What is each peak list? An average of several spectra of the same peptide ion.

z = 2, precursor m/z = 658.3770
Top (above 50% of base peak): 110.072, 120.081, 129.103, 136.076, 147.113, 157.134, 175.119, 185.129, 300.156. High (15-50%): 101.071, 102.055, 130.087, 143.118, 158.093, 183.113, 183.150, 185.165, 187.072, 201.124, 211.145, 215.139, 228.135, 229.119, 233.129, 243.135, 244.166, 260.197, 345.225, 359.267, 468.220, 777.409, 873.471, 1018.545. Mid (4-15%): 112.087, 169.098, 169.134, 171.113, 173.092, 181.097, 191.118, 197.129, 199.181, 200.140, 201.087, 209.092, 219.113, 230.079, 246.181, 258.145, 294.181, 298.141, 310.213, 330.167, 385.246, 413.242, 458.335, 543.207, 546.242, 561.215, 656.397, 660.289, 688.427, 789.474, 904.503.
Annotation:
- 185.129: b2
- 157.134: a2
- 147.113: y1
- 129.103: y1-H2O
- 130.087: y1-NH3
- 359.267: y3
- 260.197: y2
- 1018.545: y9
- 102.055: immonium E
- 789.474: y7
- 904.503: y8
- 458.335: y4
- 688.427: y6
- 330.167: int TEV
Rank 1: IALNDTTEVVIK
ID confidence: firm, 99%
Modifications: none | Monoisotopic mass: 1314.7395 Da | Intensity explained: 31% | Cleavages seen: 9 of 11 | From protein: Sec translocon accessory complex subunit YajC (yajC, P0ADZ7) | Protein positions: 83-94

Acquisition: The analysed material came from Escherichia coli. Fragmentation was carried out by HCD.